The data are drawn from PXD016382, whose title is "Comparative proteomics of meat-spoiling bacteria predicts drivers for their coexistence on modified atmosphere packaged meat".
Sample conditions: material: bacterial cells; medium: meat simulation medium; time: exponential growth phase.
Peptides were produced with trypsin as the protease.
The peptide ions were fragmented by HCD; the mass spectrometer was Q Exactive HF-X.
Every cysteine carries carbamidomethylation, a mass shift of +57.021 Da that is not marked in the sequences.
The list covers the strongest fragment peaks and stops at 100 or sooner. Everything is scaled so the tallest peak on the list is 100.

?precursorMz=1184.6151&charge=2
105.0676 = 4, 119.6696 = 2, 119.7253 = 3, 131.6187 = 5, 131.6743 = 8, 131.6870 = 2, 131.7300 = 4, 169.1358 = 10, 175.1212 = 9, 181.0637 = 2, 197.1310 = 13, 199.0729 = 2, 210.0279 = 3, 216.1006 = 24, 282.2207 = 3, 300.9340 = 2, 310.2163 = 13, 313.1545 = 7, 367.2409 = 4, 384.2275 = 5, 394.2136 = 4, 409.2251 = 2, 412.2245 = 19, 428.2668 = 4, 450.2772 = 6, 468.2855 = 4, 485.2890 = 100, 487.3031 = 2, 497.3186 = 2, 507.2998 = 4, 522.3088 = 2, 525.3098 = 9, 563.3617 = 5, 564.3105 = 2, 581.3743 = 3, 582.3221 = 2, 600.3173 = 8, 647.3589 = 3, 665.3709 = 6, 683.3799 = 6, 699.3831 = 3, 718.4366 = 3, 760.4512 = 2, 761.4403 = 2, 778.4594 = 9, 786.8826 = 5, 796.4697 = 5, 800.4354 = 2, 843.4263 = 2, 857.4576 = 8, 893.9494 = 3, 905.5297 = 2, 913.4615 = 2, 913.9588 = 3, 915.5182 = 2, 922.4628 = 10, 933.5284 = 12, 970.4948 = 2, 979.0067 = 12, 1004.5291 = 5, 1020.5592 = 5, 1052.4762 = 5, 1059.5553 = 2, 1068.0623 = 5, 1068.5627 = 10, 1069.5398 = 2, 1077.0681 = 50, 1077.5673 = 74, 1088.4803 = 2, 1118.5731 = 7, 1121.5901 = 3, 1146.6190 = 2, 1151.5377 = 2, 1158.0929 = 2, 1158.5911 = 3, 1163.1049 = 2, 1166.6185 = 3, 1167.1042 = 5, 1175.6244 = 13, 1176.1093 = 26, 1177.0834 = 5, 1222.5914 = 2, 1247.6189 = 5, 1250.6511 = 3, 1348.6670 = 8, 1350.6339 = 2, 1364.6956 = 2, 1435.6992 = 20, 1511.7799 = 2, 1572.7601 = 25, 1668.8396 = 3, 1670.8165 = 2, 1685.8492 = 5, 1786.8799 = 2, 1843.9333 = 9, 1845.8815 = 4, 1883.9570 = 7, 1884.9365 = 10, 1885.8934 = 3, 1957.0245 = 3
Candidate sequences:
1. SQPVIGTIHSTENFGTVDGPGVR, secure, 99%
Modified residues: none
Formula: C102H162N30O35
Monoisotopic mass: 2367.1819 Da
Mass error: +14.2 ppm
Intensity explained: 78%
Bond coverage: 19 of 22
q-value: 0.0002
Species: Carnobacterium maltaromaticum
Precursor neutral mass: 2367.216 Da
Residues the ladder does not order: S1-Q2, P20-V22
Interpreted peaks: [(169.1358, "int(PV-CO)"), (175.1212, "y1"), (197.1310, "int(PV)"), (199.0729, "b2-NH3"), (216.1006, "b2"), (310.2163, "int(PVI)"), (313.1545, "b3"), (367.2409, "int(PVIG)"), (384.2275, "a4"), (394.2136, "b4-H2O"), (409.2251, "int(GTIH)"), (412.2245, "b4"), (428.2668, "y4"), (468.2855, "int(PVIGT)"), (485.2890, "y5"), (507.2998, "b5-H2O"), (525.3098, "b5"), (581.3743, "int(PVIGTI)"), (600.3173, "y6"), (665.3709, "b7-H2O"), (683.3799, "b7"), (699.3831, "y7"), (778.4594, "b8-H2O"), (786.8826, "y15++"), (796.4697, "b8"), (800.4354, "y8"), (843.4263, "y16++"), (857.4576, "y9"), (893.9494, "y17++"), (905.5297, "a9"), (913.4615, "y18-H2O++"), (913.9588, "y18-H2O++ M+1"), (915.5182, "b9-H2O"), (922.4628, "y18++"), (933.5284, "b9"), (970.4948, "y19-NH3++"), (979.0067, "y19++"), (1004.5291, "y10"), (1020.5592, "b10"), (1068.0623, "y21-H2O++"), (1068.5627, "y21-NH3++"), (1077.0681, "y21++"), (1077.5673, "y21++ M+1"), (1118.5731, "y11"), (1176.1093, "precursor-NH3++"), (1247.6189, "y12"), (1250.6511, "b12"), (1348.6670, "y13"), (1364.6956, "b13"), (1435.6992, "y14"), (1511.7799, "b14"), (1572.7601, "y15"), (1685.8492, "y16"), (1786.8799, "y17")]